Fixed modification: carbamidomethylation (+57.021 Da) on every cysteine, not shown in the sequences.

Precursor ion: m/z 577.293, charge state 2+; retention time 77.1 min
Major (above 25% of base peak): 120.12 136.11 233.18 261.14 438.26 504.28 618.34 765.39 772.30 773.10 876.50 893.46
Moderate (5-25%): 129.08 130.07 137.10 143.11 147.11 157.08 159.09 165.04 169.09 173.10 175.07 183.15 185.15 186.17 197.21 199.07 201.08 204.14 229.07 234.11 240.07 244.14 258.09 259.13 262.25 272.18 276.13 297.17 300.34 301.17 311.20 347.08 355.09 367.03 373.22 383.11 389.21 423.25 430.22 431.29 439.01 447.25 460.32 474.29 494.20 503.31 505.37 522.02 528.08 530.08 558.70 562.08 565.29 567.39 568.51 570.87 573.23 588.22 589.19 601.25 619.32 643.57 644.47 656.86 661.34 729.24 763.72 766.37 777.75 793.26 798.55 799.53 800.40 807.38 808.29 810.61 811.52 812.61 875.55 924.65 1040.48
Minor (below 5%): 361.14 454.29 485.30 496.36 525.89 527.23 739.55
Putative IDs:
- LFQFNGWGGK - near certain
PTMs: none
Share of listed intensity explained: 40%
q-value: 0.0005
Source protein: Agmatine deiminase family protein (N4G62_13685, A0ABU5LTP6)
Protein positions: 101-110
Precursor neutral mass: 1152.571 Da
Marked peaks:
immonium F 120.12
y1-H2O 129.08
y1 147.11
immonium W 159.09
y2 204.14
a2 233.18
y3 or b2 261.14
a3 361.14
b3 389.21
y4-NH3 430.22
y4 447.25
y5 504.28
y5 isotope 505.37
y6-NH3 601.25
y6 618.34
y6 isotope 619.32
y7 765.39
y7 isotope 766.37
y8 or b7 893.46
y9 1040.48

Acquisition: The study covers Rhizobium sp. Leaf68 and Sphingomonas sp. Leaf257. Enzyme: trypsin. Fragmentation: HCD; instrument: Orbitrap Fusion. Fragment masses are of low resolution, good to about 0.5 m/z.